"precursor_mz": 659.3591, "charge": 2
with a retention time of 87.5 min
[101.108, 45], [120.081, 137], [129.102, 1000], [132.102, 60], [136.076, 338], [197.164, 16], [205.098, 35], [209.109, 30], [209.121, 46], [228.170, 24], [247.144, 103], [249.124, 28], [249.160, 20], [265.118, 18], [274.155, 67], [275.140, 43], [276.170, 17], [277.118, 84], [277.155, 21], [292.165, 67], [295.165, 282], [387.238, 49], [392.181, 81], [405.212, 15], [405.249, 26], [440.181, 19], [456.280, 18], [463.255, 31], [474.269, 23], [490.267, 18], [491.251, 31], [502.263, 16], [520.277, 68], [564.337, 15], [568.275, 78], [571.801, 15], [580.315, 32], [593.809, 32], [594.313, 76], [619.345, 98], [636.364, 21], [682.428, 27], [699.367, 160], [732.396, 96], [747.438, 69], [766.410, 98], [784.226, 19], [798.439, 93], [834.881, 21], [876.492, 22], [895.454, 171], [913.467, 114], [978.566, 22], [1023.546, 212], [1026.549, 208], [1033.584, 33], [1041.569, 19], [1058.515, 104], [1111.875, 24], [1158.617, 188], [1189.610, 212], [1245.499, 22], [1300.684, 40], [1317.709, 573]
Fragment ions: 132.102 y1 +L | 295.165 y2 +Y | 699.367 y5 +KFE | 798.439 y6 +V | 913.467 y7 +D | 1026.549 y8 +L | 1189.610 y9 +Y | 292.165 b2 +KY | 405.249 b3 +L | 520.277 b4 +D | 619.345 b5 +V | 747.438 b6 +K | 1023.546 b8 +FE | 593.809 b9^2 +Y | 277.155 y2-18 | 895.454 y7-18 | 274.155 b2-18 | 275.140 b2-17 | 387.238 b3-18 | 502.263 b4-18 | 876.492 b7-18 | 101.108 a1 | 1317.709 precursor | 228.170 internal VK | 249.124 internal FE-28 | 276.170 internal KF | 277.118 internal FE | 392.181 internal YLD | 405.212 internal KFE | 440.181 internal FEY | 456.280 internal LDVK | 490.267 internal DVKF | 491.251 internal YLDV | 568.275 internal KFEY | 120.081 Imm-F | 136.076 Imm-Y
First choice: KYLDVKFEYL - 99%
Calculated mass: 1316.7016 Da; Error: +1.5 ppm; From protein: PRKCA-binding protein (PICK1, Q9NRD5); Neutral mass: 1316.704 Da; Order not shown by the fragments: F7-E8

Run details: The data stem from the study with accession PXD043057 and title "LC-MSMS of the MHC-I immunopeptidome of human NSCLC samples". Sample source (organism): Homo sapiens. Conditions of this sample: material: lung tumor tissue; clinical group: non-small cell lung carcinoma; extract: MHC class I immunoprecipitation (W6/32), eluted peptides. No protease step here; the peptides were measured undigested. Analysis was carried out on orbitrap.